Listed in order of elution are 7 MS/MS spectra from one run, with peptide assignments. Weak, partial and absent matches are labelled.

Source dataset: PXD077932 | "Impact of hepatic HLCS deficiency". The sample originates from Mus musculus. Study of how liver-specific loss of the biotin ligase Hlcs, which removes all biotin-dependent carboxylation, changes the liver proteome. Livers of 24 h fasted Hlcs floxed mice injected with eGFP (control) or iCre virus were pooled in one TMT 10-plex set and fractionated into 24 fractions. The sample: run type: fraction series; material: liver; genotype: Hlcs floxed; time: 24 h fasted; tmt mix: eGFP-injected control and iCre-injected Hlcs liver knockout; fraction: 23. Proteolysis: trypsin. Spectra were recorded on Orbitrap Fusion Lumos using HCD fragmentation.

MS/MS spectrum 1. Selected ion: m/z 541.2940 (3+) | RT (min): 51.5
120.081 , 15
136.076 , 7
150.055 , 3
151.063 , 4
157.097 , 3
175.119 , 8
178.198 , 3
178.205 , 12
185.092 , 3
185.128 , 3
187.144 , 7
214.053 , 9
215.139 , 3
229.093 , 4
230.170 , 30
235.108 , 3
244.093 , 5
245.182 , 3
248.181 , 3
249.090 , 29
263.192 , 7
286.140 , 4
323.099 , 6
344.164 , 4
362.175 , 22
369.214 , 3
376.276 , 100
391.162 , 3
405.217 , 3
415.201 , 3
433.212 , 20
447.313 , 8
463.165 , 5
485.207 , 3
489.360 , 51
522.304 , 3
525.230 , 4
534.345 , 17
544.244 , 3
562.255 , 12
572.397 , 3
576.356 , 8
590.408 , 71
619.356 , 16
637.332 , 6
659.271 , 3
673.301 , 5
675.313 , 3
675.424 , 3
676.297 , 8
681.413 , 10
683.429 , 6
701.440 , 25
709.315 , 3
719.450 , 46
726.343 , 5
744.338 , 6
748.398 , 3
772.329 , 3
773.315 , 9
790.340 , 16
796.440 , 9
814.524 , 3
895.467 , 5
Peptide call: TM[Oxidation]LAENNLETLK[TMT6plex]
P(correct): 0.99
Elemental formula: C66[13C]4H121N16[15N]O24S
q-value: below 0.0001
Order taken from the database: T1-M2
Matched peaks:
120.081 , 15 ?
136.076 , 7 ?
150.055 , 3 ?
151.063 , 4 ?
157.097 , 3 ?
175.119 , 8 ?
178.198 , 3 ?
178.205 , 12 ?
185.092 , 3 b(2)-CH4SO+
185.128 , 3 internal-LA
187.144 , 7 internal-TL-CO
214.053 , 9 ?
215.139 , 3 internal-TL
229.093 , 4 internal-NN
230.170 , 30 tag ion
235.108 , 3 ?
244.093 , 5 internal-EN
245.182 , 3 y(2)++
248.181 , 3 ?
249.090 , 29 b(2)+
263.192 , 7 ?
286.140 , 4 ?
323.099 , 6 ?
344.164 , 4 b(3)-H2O+
362.175 , 22 b(3)+
369.214 , 3 b(4)-CH4SO+
376.276 , 100 y(1)+
391.162 , 3 ?
405.217 , 3 a(4)+
415.201 , 3 b(4)-H2O+
433.212 , 20 b(4)+
447.313 , 8 ?
463.165 , 5 ?
485.207 , 3 ?
489.360 , 51 y(2)+
522.304 , 3 y(7)-NH3++
525.230 , 4 ?
534.345 , 17 ?
544.244 , 3 b(5)-H2O+
562.255 , 12 b(5)+
572.397 , 3 y(3)-H2O+
576.356 , 8 ?
590.408 , 71 y(3)+
619.356 , 16 ?
637.332 , 6 ?
659.271 , 3 b(6)-NH3+
673.301 , 5 ?
675.313 , 3 ?
675.424 , 3 ?
676.297 , 8 b(6)+
681.413 , 10 ?
683.429 , 6 ?
701.440 , 25 y(4)-H2O+
709.315 , 3 ?
719.450 , 46 y(4)+
726.343 , 5 b(7)-CH4SO+
744.338 , 6 ?
748.398 , 3 ?
772.329 , 3 b(7)-H2O+
773.315 , 9 b(7)-NH3+
790.340 , 16 b(7)+
796.440 , 9 ?
814.524 , 3 y(5)-H2O+
895.467 , 5 ?

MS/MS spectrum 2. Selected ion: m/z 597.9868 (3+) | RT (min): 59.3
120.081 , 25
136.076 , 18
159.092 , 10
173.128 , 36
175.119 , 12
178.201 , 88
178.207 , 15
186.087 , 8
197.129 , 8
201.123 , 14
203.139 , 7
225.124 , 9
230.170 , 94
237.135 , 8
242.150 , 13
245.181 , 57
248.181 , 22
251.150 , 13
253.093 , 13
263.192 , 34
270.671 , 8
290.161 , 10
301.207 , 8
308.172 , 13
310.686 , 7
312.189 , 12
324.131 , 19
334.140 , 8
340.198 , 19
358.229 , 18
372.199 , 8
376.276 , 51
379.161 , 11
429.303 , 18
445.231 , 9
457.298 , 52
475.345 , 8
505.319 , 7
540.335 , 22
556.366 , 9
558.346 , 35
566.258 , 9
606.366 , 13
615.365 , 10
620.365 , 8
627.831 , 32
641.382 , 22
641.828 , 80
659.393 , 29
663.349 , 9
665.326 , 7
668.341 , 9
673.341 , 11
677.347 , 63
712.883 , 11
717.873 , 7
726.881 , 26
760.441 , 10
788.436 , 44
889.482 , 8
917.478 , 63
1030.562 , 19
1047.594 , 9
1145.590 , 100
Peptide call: [TMT6plex]-AGVTTEEIDHAVHLA
P(correct): 0.99
Elemental formula: C75[13C]4H127N20[15N]O26
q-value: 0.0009
Order taken from the database: L14-A15
Matched peaks:
120.081 , 25 ?
136.076 , 18 ?
159.092 , 10 ?
173.128 , 36 internal-VT-CO
175.119 , 12 ?
178.201 , 88 ?
178.207 , 15 ?
186.087 , 8 ?
197.129 , 8 ?
201.123 , 14 internal-VT
203.139 , 7 y(2)+
225.124 , 9 ?
230.170 , 94 tag ion
237.135 , 8 internal-VH
242.150 , 13 ?
245.181 , 57 ?
248.181 , 22 ?
251.150 , 13 internal-HL
253.093 , 13 internal-DH
263.192 , 34 ?
270.671 , 8 ?
290.161 , 10 ?
301.207 , 8 b(1)+
308.172 , 13 internal-HAV
310.686 , 7 ?
312.189 , 12 ?
324.131 , 19 internal-DHA
334.140 , 8 ?
340.198 , 19 y(3)+
358.229 , 18 b(2)+
372.199 , 8 ?
376.276 , 51 ?
379.161 , 11 ?
429.303 , 18 a(3)+
445.231 , 9 internal-HAVH
457.298 , 52 b(3)+
475.345 , 8 ?
505.319 , 7 ?
540.335 , 22 b(4)-H2O+
556.366 , 9 ?
558.346 , 35 b(4)+
566.258 , 9 ?
606.366 , 13 ?
615.365 , 10 ?
620.365 , 8 ?
627.831 , 32 ?
641.382 , 22 b(5)-H2O+
641.828 , 80 b(10)++
659.393 , 29 b(5)+
663.349 , 9 ?
665.326 , 7 ?
668.341 , 9 ?
673.341 , 11 ?
677.347 , 63 b(11)++
712.883 , 11 ?
717.873 , 7 ?
726.881 , 26 b(12)++
760.441 , 10 a(6)+
788.436 , 44 b(6)+
889.482 , 8 a(7)+
917.478 , 63 b(7)+
1030.562 , 19 b(8)+
1047.594 , 9 ?
1145.590 , 100 b(9)+

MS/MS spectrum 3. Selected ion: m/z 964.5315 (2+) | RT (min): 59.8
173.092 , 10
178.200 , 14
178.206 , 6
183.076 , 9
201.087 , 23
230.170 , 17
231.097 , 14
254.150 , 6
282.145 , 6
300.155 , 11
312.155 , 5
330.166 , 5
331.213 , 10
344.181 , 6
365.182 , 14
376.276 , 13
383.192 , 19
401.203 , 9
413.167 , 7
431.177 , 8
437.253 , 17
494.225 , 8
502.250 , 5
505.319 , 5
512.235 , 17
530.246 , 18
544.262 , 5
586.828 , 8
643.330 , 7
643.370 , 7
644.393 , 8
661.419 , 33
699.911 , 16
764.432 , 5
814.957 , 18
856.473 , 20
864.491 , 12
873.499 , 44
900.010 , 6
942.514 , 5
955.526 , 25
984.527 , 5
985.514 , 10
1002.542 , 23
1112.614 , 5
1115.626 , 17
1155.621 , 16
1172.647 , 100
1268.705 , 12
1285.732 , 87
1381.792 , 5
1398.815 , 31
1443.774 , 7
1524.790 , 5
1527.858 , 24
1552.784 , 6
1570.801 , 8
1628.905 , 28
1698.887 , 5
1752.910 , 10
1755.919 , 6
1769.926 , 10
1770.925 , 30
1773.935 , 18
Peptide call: EAVTEILGIEPDREK[TMT6plex]
P(correct): 0.99
Elemental formula: C81[13C]4H143N20[15N]O29
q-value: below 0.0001
Order taken from the database: P11-D12
Matched peaks:
173.092 , 10 a(2)+
178.200 , 14 ?
178.206 , 6 ?
183.076 , 9 b(2)-H2O+
201.087 , 23 b(2)+
230.170 , 17 tag ion
231.097 , 14 internal-TE
254.150 , 6 ?
282.145 , 6 b(3)-H2O+
300.155 , 11 b(3)+
312.155 , 5 internal-VTE-H2O
330.166 , 5 internal-VTE
331.213 , 10 ?
344.181 , 6 internal-TEI
365.182 , 14 ?
376.276 , 13 y(1)+
383.192 , 19 b(4)-H2O+
401.203 , 9 b(4)+
413.167 , 7 ?
431.177 , 8 ?
437.253 , 17 ?
494.225 , 8 ?
502.250 , 5 a(5)+
505.319 , 5 y(2)+
512.235 , 17 b(5)-H2O+
530.246 , 18 b(5)+
544.262 , 5 ?
586.828 , 8 y(8)++
643.330 , 7 b(6)+
643.370 , 7 y(9)++
644.393 , 8 y(3)-NH3+
661.419 , 33 y(3)+
699.911 , 16 y(10)++
764.432 , 5 y(11)++
814.957 , 18 y(12)++
856.473 , 20 y(5)-NH3+
864.491 , 12 y(13)++
873.499 , 44 y(5)+
900.010 , 6 y(14)++
942.514 , 5 ?
955.526 , 25 parent-H2O++
984.527 , 5 y(6)-H2O+
985.514 , 10 y(6)-NH3+
1002.542 , 23 y(6)+
1112.614 , 5 ?
1115.626 , 17 y(7)+
1155.621 , 16 y(8)-NH3+
1172.647 , 100 y(8)+
1268.705 , 12 y(9)-NH3+
1285.732 , 87 y(9)+
1381.792 , 5 y(10)-NH3+
1398.815 , 31 y(10)+
1443.774 , 7 ?
1524.790 , 5 a(14)+
1527.858 , 24 y(11)+
1552.784 , 6 b(14)+
1570.801 , 8 ?
1628.905 , 28 y(12)+
1698.887 , 5 ?
1752.910 , 10 ?
1755.919 , 6 ?
1769.926 , 10 ?
1770.925 , 30 ?
1773.935 , 18 ?

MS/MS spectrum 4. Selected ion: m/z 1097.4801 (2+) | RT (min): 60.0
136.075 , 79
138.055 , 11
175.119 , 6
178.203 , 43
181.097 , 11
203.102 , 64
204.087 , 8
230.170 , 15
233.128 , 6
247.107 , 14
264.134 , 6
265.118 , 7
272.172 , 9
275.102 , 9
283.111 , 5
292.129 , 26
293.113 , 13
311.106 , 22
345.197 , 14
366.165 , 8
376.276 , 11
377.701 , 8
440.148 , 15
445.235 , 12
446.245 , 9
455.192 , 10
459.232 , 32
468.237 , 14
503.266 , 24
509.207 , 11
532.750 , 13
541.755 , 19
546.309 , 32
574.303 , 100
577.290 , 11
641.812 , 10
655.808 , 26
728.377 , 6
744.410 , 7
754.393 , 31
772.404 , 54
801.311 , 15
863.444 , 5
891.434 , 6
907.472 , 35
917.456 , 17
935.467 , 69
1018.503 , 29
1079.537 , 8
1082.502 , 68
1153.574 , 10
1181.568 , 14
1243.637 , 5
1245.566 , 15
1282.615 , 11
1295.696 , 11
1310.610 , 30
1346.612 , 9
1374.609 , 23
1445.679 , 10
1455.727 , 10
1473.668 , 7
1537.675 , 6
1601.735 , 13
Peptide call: [TMT6plex]-DTGAPTYM[Oxidation]YEYQYYPS
P(correct): 0.99
Elemental formula: C98[13C]4H137N18[15N]O33S
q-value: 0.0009
Order taken from the database: P5-T6, Q12-Y13, P15-S16
Matched peaks:
136.075 , 79 imm(Y)
138.055 , 11 ?
175.119 , 6 ?
178.203 , 43 ?
181.097 , 11 ?
203.102 , 64 y(2)+
204.087 , 8 ?
230.170 , 15 tag ion
233.128 , 6 ?
247.107 , 14 internal-TY-H2O
264.134 , 6 internal-YQ-CO
265.118 , 7 internal-TY
272.172 , 9 ?
275.102 , 9 internal-YE-H2O
283.111 , 5 internal-YM[Oxidation]-CO
292.129 , 26 internal-YQ
293.113 , 13 internal-YE
311.106 , 22 internal-YM[Oxidation]
345.197 , 14 b(1)+
366.165 , 8 y(3)+
376.276 , 11 ?
377.701 , 8 ?
440.148 , 15 internal-M[Oxidation]YE
445.235 , 12 ?
446.245 , 9 b(2)+
455.192 , 10 internal-YQY
459.232 , 32 ?
468.237 , 14 ?
503.266 , 24 b(3)+
509.207 , 11 internal-PTYM[Oxidation]
532.750 , 13 ?
541.755 , 19 ?
546.309 , 32 a(4)+
574.303 , 100 b(4)+
577.290 , 11 ?
641.812 , 10 ?
655.808 , 26 ?
728.377 , 6 ?
744.410 , 7 a(6)+
754.393 , 31 b(6)-H2O+
772.404 , 54 b(6)+
801.311 , 15 internal-PTYM[Oxidation]YE
863.444 , 5 ?
891.434 , 6 ?
907.472 , 35 a(7)+
917.456 , 17 b(7)-H2O+
935.467 , 69 b(7)+
1018.503 , 29 b(8)-CH4SO+
1079.537 , 8 ?
1082.502 , 68 b(8)+
1153.574 , 10 ?
1181.568 , 14 b(9)-CH4SO+
1243.637 , 5 ?
1245.566 , 15 b(9)+
1282.615 , 11 ?
1295.696 , 11 ?
1310.610 , 30 b(10)-CH4SO+
1346.612 , 9 a(10)+
1374.609 , 23 b(10)+
1445.679 , 10 ?
1455.727 , 10 ?
1473.668 , 7 b(11)-CH4SO+
1537.675 , 6 b(11)+
1601.735 , 13 b(12)-CH4SO+

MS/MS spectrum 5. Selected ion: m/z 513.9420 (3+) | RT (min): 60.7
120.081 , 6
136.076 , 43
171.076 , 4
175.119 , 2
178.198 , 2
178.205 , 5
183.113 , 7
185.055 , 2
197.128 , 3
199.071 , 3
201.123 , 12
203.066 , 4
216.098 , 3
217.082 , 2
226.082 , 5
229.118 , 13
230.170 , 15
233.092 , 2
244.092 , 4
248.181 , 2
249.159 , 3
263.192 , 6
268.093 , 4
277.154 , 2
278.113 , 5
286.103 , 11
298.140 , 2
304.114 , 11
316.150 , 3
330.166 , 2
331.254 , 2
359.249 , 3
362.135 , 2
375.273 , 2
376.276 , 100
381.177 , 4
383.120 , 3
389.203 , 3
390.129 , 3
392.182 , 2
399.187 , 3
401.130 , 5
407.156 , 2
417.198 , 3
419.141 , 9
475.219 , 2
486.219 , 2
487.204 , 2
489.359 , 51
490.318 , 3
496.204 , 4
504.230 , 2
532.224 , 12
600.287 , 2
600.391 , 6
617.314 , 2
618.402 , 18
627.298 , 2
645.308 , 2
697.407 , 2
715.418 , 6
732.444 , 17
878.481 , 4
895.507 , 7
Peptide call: LDSTDIYNELK[TMT6plex]
P(correct): 0.99
Elemental formula: C65[13C]4H111N14[15N]O24
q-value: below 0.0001
Order taken from the database: L1-D2
Matched peaks:
120.081 , 6 ?
136.076 , 43 imm(Y)
171.076 , 4 ?
175.119 , 2 ?
178.198 , 2 ?
178.205 , 5 ?
183.113 , 7 ?
185.055 , 2 internal-DS-H2O
197.128 , 3 ?
199.071 , 3 internal-TD-H2O
201.123 , 12 a(2)+
203.066 , 4 internal-DS
216.098 , 3 internal-NE-CO
217.082 , 2 internal-TD
226.082 , 5 internal-NE-H2O
229.118 , 13 b(2)+
230.170 , 15 tag ion
233.092 , 2 ?
244.092 , 4 internal-NE
248.181 , 2 ?
249.159 , 3 internal-IY-CO
263.192 , 6 ?
268.093 , 4 ?
277.154 , 2 internal-IY
278.113 , 5 internal-YN
286.103 , 11 internal-DST-H2O
298.140 , 2 b(3)-H2O+
304.114 , 11 internal-DST
316.150 , 3 b(3)+
330.166 , 2 internal-TDI
331.254 , 2 ?
359.249 , 3 y(1)-NH3+
362.135 , 2 ?
375.273 , 2 ?
376.276 , 100 y(1)+
381.177 , 4 ?
383.120 , 3 ?
389.203 , 3 a(4)+
390.129 , 3 ?
392.182 , 2 internal-DIY
399.187 , 3 b(4)-H2O+
401.130 , 5 ?
407.156 , 2 internal-YNE
417.198 , 3 b(4)+
419.141 , 9 internal-DSTD
475.219 , 2 ?
486.219 , 2 ?
487.204 , 2 ?
489.359 , 51 y(2)+
490.318 , 3 ?
496.204 , 4 ?
504.230 , 2 a(5)+
532.224 , 12 b(5)+
600.287 , 2 ?
600.391 , 6 y(3)-H2O+
617.314 , 2 a(6)+
618.402 , 18 y(3)+
627.298 , 2 b(6)-H2O+
645.308 , 2 b(6)+
697.407 , 2 ?
715.418 , 6 y(4)-NH3+
732.444 , 17 y(4)+
878.481 , 4 y(5)-NH3+
895.507 , 7 y(5)+

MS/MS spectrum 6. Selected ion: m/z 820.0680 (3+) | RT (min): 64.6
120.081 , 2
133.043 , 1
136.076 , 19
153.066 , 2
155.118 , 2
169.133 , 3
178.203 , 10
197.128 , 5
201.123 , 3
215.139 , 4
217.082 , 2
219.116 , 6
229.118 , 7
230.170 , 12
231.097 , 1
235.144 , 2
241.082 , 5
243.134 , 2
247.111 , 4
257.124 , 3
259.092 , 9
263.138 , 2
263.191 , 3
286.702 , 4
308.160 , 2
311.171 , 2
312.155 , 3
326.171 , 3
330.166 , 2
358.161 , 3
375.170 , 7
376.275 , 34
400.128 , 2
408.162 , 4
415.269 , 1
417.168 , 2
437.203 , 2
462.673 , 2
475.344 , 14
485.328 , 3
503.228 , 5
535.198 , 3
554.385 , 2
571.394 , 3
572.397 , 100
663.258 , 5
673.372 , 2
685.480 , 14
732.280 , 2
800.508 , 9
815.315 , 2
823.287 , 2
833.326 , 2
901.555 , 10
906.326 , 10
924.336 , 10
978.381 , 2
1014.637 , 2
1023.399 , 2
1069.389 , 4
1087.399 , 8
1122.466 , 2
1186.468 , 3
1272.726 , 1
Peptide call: M[Oxidation]VQQC[Carbamidomethyl]C[Carbamidomethyl]TYVEEITDLPVK[TMT6plex]
P(correct): 0.99
Elemental formula: C102[13C]4H173N24[15N]O35S3
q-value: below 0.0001
Order taken from the database: M1-V2
Matched peaks:
120.081 , 2 ?
133.043 , 1 imm(C(cam))
136.076 , 19 imm(Y)
153.066 , 2 ?
155.118 , 2 ?
169.133 , 3 internal-PV-CO
178.203 , 10 ?
197.128 , 5 internal-PV
201.123 , 3 internal-VE-CO
215.139 , 4 internal-IT
217.082 , 2 internal-TD
219.116 , 6 a(2)+
229.118 , 7 internal-VE
230.170 , 12 tag ion
231.097 , 1 internal-EE-CO
235.144 , 2 internal-YV-CO
241.082 , 5 internal-EE-H2O
243.134 , 2 internal-EI
247.111 , 4 b(2)+
257.124 , 3 internal-QQ
259.092 , 9 internal-EE
263.138 , 2 internal-YV
263.191 , 3 ?
286.702 , 4 y(3)++
308.160 , 2 ?
311.171 , 2 b(3)-CH4SO+
312.155 , 3 internal-ITD-H2O
326.171 , 3 internal-DLP
330.166 , 2 internal-ITD
358.161 , 3 internal-VEE
375.170 , 7 b(3)+
376.275 , 34 y(1)+
400.128 , 2 ?
408.162 , 4 ?
415.269 , 1 ?
417.168 , 2 ?
437.203 , 2 ?
462.673 , 2 ?
475.344 , 14 y(2)+
485.328 , 3 ?
503.228 , 5 b(4)+
535.198 , 3 ?
554.385 , 2 y(3)-H2O+
571.394 , 3 ?
572.397 , 100 y(3)+
663.258 , 5 b(5)+
673.372 , 2 ?
685.480 , 14 y(4)+
732.280 , 2 ?
800.508 , 9 y(5)+
815.315 , 2 ?
823.287 , 2 b(6)+
833.326 , 2 ?
901.555 , 10 y(6)+
906.326 , 10 b(7)-H2O+
924.336 , 10 b(7)+
978.381 , 2 ?
1014.637 , 2 y(7)+
1023.399 , 2 b(8)-CH4SO+
1069.389 , 4 b(8)-H2O+
1087.399 , 8 b(8)+
1122.466 , 2 b(9)-CH4SO+
1186.468 , 3 b(9)+
1272.726 , 1 y(9)+

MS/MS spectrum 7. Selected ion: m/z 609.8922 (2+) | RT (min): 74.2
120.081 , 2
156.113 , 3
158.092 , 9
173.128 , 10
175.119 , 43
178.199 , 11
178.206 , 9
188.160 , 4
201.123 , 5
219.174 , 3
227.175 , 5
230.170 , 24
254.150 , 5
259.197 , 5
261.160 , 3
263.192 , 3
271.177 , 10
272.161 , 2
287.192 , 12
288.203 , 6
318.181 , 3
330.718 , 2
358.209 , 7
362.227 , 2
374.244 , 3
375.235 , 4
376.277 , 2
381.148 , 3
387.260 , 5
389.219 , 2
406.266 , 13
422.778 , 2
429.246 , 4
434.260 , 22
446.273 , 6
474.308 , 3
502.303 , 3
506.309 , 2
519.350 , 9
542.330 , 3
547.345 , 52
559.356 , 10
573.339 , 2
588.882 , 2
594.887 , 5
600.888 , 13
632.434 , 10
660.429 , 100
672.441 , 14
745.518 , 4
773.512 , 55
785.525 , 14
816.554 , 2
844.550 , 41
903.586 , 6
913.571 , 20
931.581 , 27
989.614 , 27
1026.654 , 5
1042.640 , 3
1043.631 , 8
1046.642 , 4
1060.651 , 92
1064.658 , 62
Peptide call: [TMT6plex]-GFILLASLR
P(correct): 0.75
Matched peaks:
120.081 , 2 imm(F)
156.113 , 3 ?
158.092 , 9 y(1)-NH3+
173.128 , 10 internal-SL-CO
175.119 , 43 y(1)+
178.199 , 11 ?
178.206 , 9 ?
188.160 , 4 ?
201.123 , 5 internal-SL
219.174 , 3 ?
227.175 , 5 internal-IL
230.170 , 24 tag ion
254.150 , 5 internal-LAS-H2O
259.197 , 5 a(1)+
261.160 , 3 internal-FI
263.192 , 3 ?
271.177 , 10 y(2)-NH3+
272.161 , 2 internal-LAS
287.192 , 12 b(1)+
288.203 , 6 y(2)+
318.181 , 3 ?
330.718 , 2 ?
358.209 , 7 y(3)-NH3+
362.227 , 2 ?
374.244 , 3 internal-FIL
375.235 , 4 y(3)+
376.277 , 2 ?
381.148 , 3 ?
387.260 , 5 ?
389.219 , 2 ?
406.266 , 13 a(2)+
422.778 , 2 ?
429.246 , 4 y(4)-NH3+
434.260 , 22 b(2)+
446.273 , 6 y(4)+
474.308 , 3 ?
502.303 , 3 ?
506.309 , 2 ?
519.350 , 9 a(3)+
542.330 , 3 y(5)-NH3+
547.345 , 52 b(3)+
559.356 , 10 y(5)+
573.339 , 2 ?
588.882 , 2 ?
594.887 , 5 ?
600.888 , 13 parent-H2O++
632.434 , 10 a(4)+
660.429 , 100 b(4)+
672.441 , 14 y(6)+
745.518 , 4 a(5)+
773.512 , 55 b(5)+
785.525 , 14 y(7)+
816.554 , 2 a(6)+
844.550 , 41 b(6)+
903.586 , 6 a(7)+
913.571 , 20 b(7)-H2O+
931.581 , 27 b(7)+
989.614 , 27 ?
1026.654 , 5 b(8)-H2O+
1042.640 , 3 ?
1043.631 , 8 ?
1046.642 , 4 ?
1060.651 , 92 ?
1064.658 , 62 ?